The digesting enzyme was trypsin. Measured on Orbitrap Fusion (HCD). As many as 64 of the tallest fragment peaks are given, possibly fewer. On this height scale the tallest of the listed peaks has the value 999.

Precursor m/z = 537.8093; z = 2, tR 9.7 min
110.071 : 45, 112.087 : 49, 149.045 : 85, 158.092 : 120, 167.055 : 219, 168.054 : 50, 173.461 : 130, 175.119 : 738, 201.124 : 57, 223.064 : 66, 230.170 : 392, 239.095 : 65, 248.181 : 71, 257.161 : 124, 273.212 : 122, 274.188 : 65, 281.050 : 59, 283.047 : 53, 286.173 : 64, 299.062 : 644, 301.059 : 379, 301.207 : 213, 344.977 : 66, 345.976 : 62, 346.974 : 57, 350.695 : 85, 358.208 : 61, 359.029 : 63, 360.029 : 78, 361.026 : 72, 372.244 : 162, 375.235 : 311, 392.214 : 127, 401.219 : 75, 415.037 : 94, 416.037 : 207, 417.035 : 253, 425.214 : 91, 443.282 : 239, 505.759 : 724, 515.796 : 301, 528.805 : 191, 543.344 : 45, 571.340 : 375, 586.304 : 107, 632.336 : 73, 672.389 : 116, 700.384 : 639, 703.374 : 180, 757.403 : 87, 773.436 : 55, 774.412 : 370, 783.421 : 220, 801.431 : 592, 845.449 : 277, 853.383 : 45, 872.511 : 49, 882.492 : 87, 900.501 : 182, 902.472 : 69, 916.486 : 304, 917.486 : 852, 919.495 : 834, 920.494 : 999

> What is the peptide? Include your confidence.
[TMT6plex]-AAAQETVR [confident, 99%]

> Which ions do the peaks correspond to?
[(175.119, "y1"), (274.188, "y2"), (375.235, "y3"), (632.336, "y5"), (703.374, "y6"), (774.412, "y7"), (301.207, "b1"), (372.244, "b2"), (443.282, "b3"), (571.340, "b4"), (700.384, "b5"), (801.431, "b6"), (900.501, "b7"), (158.092, "y1-NH3"), (257.161, "y2-NH3"), (358.208, "y3-NH3"), (783.421, "b6-H2O"), (882.492, "b7-H2O"), (273.212, "a1"), (543.344, "a4"), (672.389, "a5"), (773.436, "a6"), (528.805, "parent-H2O^2"), (112.087, "immonium R-NH3"), (230.170, "tag ion")]